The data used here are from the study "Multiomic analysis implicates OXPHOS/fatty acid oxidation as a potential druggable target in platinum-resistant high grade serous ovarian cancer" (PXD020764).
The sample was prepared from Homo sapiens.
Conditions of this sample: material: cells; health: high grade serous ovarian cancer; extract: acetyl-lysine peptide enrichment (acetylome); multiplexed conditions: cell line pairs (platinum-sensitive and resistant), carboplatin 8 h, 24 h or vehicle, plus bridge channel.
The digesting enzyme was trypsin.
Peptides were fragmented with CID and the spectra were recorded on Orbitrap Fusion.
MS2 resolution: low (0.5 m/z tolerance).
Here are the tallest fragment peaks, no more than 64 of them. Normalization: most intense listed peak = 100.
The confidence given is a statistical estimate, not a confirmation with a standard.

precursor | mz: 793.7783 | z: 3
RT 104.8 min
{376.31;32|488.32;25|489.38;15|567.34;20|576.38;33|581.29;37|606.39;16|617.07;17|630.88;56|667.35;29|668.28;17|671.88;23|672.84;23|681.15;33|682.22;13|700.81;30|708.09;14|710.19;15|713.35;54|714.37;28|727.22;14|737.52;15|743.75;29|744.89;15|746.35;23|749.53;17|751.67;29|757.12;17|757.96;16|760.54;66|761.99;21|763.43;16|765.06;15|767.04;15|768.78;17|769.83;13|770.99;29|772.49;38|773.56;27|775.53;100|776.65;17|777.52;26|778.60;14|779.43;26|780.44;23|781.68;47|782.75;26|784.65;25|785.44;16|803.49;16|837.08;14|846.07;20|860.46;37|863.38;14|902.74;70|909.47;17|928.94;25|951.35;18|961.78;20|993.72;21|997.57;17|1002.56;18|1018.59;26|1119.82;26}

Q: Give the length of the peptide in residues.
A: 18 amino acid residues.

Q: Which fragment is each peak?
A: 376.31 (y1 +K(+229.16)), 489.38 (y2 +L), 576.38 (y3 +S), 746.35 (y5 +GI), 803.49 (y6 +G), 860.46 (y7 +G), 1018.59 (y9 +GT), 581.29 (b7²⁺), 630.88 (b8²⁺ +V), 681.15 (b9²⁺ +T), 760.54 (b11²⁺ +GT), 846.07 (b14²⁺ +GGG), 902.74 (b15²⁺ +I), 837.08 (b14-H2O²⁺), 488.32 (b6²⁺ or b2-NH3), 1002.56 (b17²⁺ or y17-H2O²⁺)

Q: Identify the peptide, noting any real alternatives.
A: (+229.16)-QFYHLGWVTGTGGGISLK(+229.16), probability 99%

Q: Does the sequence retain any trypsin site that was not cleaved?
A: Missed sites: 0.

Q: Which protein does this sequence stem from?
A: Methylthioribulose-1-phosphate dehydratase (APIP, Q96GX9), residues 34 to 51.

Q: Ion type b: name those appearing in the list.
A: b7, b8, b9, b11, b14 and b15.